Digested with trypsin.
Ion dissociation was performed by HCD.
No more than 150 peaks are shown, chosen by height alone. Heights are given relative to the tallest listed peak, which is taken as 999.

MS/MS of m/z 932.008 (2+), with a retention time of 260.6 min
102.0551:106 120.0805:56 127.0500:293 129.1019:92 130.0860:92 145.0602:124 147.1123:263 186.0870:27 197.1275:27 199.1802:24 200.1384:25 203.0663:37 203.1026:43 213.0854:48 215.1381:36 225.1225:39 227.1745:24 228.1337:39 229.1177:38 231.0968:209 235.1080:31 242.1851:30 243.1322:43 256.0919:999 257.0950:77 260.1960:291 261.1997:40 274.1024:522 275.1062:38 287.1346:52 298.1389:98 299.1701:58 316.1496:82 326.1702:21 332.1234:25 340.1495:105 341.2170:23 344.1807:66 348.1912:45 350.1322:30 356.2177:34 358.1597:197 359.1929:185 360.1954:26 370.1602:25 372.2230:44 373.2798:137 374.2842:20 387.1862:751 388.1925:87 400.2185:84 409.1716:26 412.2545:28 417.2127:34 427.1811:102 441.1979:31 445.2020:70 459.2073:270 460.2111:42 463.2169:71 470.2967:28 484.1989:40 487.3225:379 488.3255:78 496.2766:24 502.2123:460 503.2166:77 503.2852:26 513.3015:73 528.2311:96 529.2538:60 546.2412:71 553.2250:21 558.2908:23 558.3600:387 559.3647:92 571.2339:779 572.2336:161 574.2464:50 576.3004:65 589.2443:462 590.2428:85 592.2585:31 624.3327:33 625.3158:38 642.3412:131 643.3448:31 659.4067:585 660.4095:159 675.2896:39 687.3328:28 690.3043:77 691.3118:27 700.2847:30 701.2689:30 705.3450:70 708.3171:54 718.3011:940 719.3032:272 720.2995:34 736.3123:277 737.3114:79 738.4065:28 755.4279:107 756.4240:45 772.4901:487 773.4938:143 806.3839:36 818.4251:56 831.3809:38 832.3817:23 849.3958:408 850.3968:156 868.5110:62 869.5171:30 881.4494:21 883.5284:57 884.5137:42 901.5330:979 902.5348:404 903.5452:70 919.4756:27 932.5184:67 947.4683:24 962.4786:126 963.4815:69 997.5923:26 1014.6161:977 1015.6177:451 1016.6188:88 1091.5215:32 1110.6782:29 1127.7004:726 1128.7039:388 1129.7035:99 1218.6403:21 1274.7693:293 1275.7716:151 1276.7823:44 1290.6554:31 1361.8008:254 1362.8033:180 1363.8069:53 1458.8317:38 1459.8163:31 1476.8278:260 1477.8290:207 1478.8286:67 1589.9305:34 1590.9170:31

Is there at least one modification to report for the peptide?
Yes. What should be reported: carbamylation on the N-terminus.

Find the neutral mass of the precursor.
Subtract 1.00728 from the m/z and multiply the result by 2: 1862.001 Da.

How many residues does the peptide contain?
16 residues long.

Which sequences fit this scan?
* (+43.01)-TELDSFLIEITANILK (confident, 99%)

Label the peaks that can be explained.
mz,ion
102.0551,imm(E)
120.0805,imm(F)
129.1019,y1-H2O
130.0860,y1-NH3
145.0602,b1
147.1123,y1
186.0870,internal AN
197.1275,internal IT-H2O
199.1802,internal LI-CO
200.1384,internal NI-CO
203.0663,internal DS
215.1381,internal IT
225.1225,internal EL-H2O
227.1745,internal LI
228.1337,internal NI
229.1177,internal LD
235.1080,internal SF
242.1851,y2-H2O
243.1322,internal EL
256.0919,b2-H2O
257.0950,b2-H2O isotope
260.1960,y2
261.1997,y2 isotope
274.1024,b2
275.1062,b2 isotope
287.1346,internal TAN
298.1389,internal LDS-H2O
299.1701,internal ANI
316.1496,internal LDS
326.1702,internal EIT-H2O
332.1234,internal DSF-H2O
340.1495,internal ELD-H2O
341.2170,internal NIL
344.1807,internal EIT
348.1912,internal SFL
350.1322,internal DSF
356.2177,internal LIE
358.1597,internal ELD
359.1929,a3
360.1954,a3 isotope
373.2798,y3
374.2842,y3 isotope
387.1862,b3
388.1925,b3 isotope
400.2185,internal ITAN
412.2545,internal ANIL
463.2169,internal LDSF
470.2967,y4-NH3
484.1989,b4-H2O
487.3225,y4
488.3255,y4 isotope
502.2123,b4
503.2166,b4 isotope
503.2852,internal FLIE
558.3600,y5
559.3647,y5 isotope
571.2339,b5-H2O
572.2336,b5-H2O isotope
589.2443,b5
590.2428,b5 isotope
659.4067,y6
660.4095,y6 isotope
708.3171,a6
718.3011,b6-H2O
719.3032,b6-H2O isotope
736.3123,b6
737.3114,b6 isotope
772.4901,y7
773.4938,y7 isotope
831.3809,b7-H2O
832.3817,b7-H2O isotope
849.3958,b7
850.3968,b7 isotope
883.5284,y8-H2O
884.5137,y8-NH3
901.5330,y8
902.5348,y8 isotope
903.5452,y8 2nd isotope
962.4786,b8
963.4815,b8 isotope
997.5923,y9-NH3
1014.6161,y9
1015.6177,y9 isotope
1016.6188,y9 2nd isotope
1091.5215,b9
1110.6782,y10-NH3
1127.7004,y10
1128.7039,y10 isotope
1129.7035,y10 2nd isotope
1274.7693,y11
1275.7716,y11 isotope
1276.7823,y11 2nd isotope
1361.8008,y12
1362.8033,y12 isotope
1363.8069,y12 2nd isotope
1476.8278,y13
1477.8290,y13 isotope
1478.8286,y13 2nd isotope